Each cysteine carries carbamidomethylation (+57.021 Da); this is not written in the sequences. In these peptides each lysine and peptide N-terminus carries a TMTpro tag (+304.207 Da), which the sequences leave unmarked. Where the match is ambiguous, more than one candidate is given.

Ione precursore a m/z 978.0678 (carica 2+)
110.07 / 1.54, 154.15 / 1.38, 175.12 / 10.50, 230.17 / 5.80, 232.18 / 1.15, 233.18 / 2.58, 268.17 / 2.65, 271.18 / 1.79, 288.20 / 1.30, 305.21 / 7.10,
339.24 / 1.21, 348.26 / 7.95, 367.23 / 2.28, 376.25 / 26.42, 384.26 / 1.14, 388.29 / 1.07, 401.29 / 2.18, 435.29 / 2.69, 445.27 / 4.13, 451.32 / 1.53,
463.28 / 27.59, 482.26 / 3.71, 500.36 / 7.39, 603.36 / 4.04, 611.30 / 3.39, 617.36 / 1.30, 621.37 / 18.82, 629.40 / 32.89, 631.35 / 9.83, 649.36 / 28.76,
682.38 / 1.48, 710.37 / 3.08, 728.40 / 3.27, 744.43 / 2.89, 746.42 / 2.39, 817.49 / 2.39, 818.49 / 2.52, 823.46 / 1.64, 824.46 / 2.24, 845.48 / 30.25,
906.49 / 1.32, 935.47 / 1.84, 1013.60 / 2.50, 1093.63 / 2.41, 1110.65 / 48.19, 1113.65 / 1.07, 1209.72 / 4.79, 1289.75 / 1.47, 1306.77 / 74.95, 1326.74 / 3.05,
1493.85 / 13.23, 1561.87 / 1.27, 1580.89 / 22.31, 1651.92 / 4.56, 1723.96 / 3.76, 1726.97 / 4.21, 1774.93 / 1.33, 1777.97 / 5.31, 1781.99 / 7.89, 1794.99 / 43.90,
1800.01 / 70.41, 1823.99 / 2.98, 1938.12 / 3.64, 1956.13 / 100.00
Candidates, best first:
1. ASWPVPGLVDEVLIR - firm
Mods: only the fixed ones
Theoretical neutral mass: 1954.1212 Da
Precursor mass error: -0.1 ppm
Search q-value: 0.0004
From protein: Leucine--tRNA ligase, cytoplasmic (LARS, A0A9F2WH84)
Location: 883-897
Taxon: Python bivittatus
Order not shown by the fragments: G7-V9
Labelled peaks: 175.12 y1+, 288.20 y2+, 401.29 y3+, 500.36 y4+, 629.40 y5+, 744.43 y6+, 1013.60 y9+, 1110.65 y10+, 1209.72 y11+, 1306.77 y12+, 376.25 b1+, 463.28 b2+, 649.36 b3+, 746.42 b4+, 845.48 b5+, 1326.74 b10+, 271.18 y2-NH3+, 384.26 y3-NH3+, 1093.63 y10-NH3+, 1289.75 y12-NH3+, 1561.87 y14-H2O+, 445.27 b2-H2O+, 631.35 b3-H2O+, 728.40 b4-H2O+, 348.26 a1+, 435.29 a2+, 621.37 a3+, 817.49 a5+, 268.17 int. PGL, 367.23 int. VPGL, 482.26 int. PGLVD, 611.30 int. PGLVDE, 305.21 cleaved tag, 818.49 a5+ 13C

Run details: Derived from Python bivittatus. The sample: material: heart ventricle tissue; mixed: pooled feeding timepoints (TMT multiplex). Digestion: trypsin. Recorded on Q Exactive HF-X. The software merged each recognised isotope cluster into one peak at charge 1.